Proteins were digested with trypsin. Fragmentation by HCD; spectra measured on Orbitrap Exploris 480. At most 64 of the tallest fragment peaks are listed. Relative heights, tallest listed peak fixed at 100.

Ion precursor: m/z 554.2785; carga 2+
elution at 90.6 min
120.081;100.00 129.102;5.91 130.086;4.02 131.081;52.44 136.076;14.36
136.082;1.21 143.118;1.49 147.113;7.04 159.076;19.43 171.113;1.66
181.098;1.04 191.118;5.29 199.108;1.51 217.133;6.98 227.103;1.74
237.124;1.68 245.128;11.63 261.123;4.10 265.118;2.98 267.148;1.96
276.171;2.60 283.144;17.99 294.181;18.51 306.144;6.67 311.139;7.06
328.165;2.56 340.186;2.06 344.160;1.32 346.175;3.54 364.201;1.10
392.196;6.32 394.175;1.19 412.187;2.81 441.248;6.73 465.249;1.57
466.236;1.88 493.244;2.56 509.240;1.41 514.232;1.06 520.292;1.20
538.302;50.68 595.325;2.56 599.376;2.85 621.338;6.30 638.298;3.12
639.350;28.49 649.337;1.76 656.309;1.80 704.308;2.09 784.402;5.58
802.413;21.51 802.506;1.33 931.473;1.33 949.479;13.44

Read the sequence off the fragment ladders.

The precursor m/z of 554.2785 at charge 2+ translates to a neutral mass of 1106.542 Da.

Reading the y ions from the C-terminus, with water plus a proton (19.018) as the start:
y1 147.113: +128.095 = K
y2 294.181: +147.068 = F
y3 441.248: +147.067 = F
y4 538.302: +97.054 = P
y5 639.350: +101.048 = T
y6 802.413: +163.063 = Y
y7 949.479: +147.066 = F
Beyond the last y ion, up to the whole peptide (MH+): 158.07 = possibly A + S, or G + T

Stepping through the b ions from the N-terminus, beginning from a proton (1.007):
b2 159.076: +158.069 = possibly A + S, or G + T
b3 306.144: +147.068 = F

That gives {158.069}FYTPFFK; these steps do not settle the rest.

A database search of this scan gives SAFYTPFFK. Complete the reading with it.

SA weighs 158.069, for the gap of 158.069.
Its calculated mass is 1106.544 Da, and the precursor gives 1106.542.

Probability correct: 0.99
Annotation:
* 147.11 = y1
* 294.18 = y2
* 441.25 = y3
* 538.30 = y4
* 639.35 = y5
* 802.41 = y6
* 949.48 = y7
* 159.08 = b2
* 306.14 = b3
* 129.10 = y1-H2O
* 130.09 = y1-NH3
* 276.17 = y2-H2O
* 520.29 = y4-H2O
* 621.34 = y5-H2O
* 784.40 = y6-H2O
* 931.47 = y7-H2O
* 466.24 = y7-H2O^2
* 131.08 = a2
* 171.11 = int TP-CO
* 181.10 = int TP-H2O
* 199.11 = int TP
* 217.13 = int PF-CO
* 237.12 = int YT-CO
* 245.13 = int PF
* 265.12 = int YT
* 283.14 = int FY-CO
* 311.14 = int FY
* 328.17 = int TPF-H2O
* 346.18 = int TPF
* 392.20 = int PFF
* 394.18 = int FYT-H2O
* 412.19 = int FYT
* 493.24 = int TPFF
* 509.24 = int FYTP
* 120.08 = F immonium
* 136.08 = Y immonium